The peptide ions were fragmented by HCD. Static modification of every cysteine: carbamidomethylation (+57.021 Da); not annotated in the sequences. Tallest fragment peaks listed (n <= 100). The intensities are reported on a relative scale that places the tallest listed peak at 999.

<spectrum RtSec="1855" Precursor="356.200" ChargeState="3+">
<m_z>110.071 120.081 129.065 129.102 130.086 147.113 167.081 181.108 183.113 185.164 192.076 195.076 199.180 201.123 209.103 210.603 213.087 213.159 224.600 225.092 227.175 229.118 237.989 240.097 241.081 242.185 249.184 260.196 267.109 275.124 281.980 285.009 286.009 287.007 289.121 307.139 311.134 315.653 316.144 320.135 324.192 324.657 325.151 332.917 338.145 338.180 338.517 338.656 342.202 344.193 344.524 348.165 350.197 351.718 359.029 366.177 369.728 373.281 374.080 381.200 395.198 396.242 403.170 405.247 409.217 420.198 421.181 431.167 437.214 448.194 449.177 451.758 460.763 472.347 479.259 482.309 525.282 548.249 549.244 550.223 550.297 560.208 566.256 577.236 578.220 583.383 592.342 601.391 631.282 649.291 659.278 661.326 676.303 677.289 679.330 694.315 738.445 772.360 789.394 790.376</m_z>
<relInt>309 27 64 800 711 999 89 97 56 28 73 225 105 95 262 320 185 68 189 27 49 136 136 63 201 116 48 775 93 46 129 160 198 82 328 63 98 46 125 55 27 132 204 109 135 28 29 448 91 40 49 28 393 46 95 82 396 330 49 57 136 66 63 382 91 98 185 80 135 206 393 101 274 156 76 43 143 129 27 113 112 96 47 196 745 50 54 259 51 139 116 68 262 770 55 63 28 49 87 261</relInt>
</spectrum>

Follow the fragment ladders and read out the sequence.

The neutral mass calculated from the precursor m/z 356.200 and charge 3+ is 1065.578 Da.

y ions, from the C-terminus, starting at water plus a proton (19.018):
y1 147.113: +128.095 = K
y2 260.196: +113.083 = L/I
y3 373.281: +113.085 = L/I
y4 472.347: +99.066 = V
y5 601.391: +129.044 = E
y6 738.445: +137.054 = H
MH+ minus the last y ion: 328.14 = a stretch that the mass alone does not identify

So far the sequence reads [328.14 Da]HEVLLK, with masses in place of the unread parts. L stands for leucine or isoleucine, which have the same mass.

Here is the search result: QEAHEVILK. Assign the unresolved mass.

328.14 Da is QEA, whose residues add up to 328.138.
Total: 1065.582 Da calculated, 1065.578 Da from the precursor.

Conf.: very strong
Annotation: y1 +K = 147.11, y2 +L = 260.20, y3 +I = 373.28, y4 +V = 472.35, y5 +E = 601.39, y6 +H = 738.45, y6^2 = 369.73, y7^2 +A = 405.25, b6 = 694.32, y1-18 = 129.10, y1-17 = 130.09, y2-18 = 242.19, y5-18 = 583.38, y7-18^2 = 396.24, y8-18^2 = 460.76, b2-18 = 240.10, b2-17 = 241.08, b3-18 = 311.13, b4-18 = 448.19, b4-17 = 449.18, b4-18^2 = 224.60, b4-17^2 = 225.09, b5-18 = 577.24, b5-17 = 578.22, b5-18^2 = 289.12, b6-18 = 676.30, b6-17 = 677.29, b6-18^2 = 338.66, b7-18 = 789.39, b7-17 = 790.38, b7-18^2 = 395.20, precursor-18^3 = 350.20, int(AH-28) = 181.11, int(VI-28) = 185.16, int(IL-28) = 199.18, int(EV-28) = 201.12, int(AH) = 209.10, int(VI) = 213.16, int(IL) = 227.18, int(EV) = 229.12, int(HE) = 267.11, int(EAH-18) = 320.14, int(EVI-18) = 324.19, int(EAH) = 338.15, int(EVI) = 342.20, int(HEV-18) = 348.17, int(HEV) = 366.18, int(AHEV) = 437.21, int(HEVI) = 479.26, H immonium = 110.07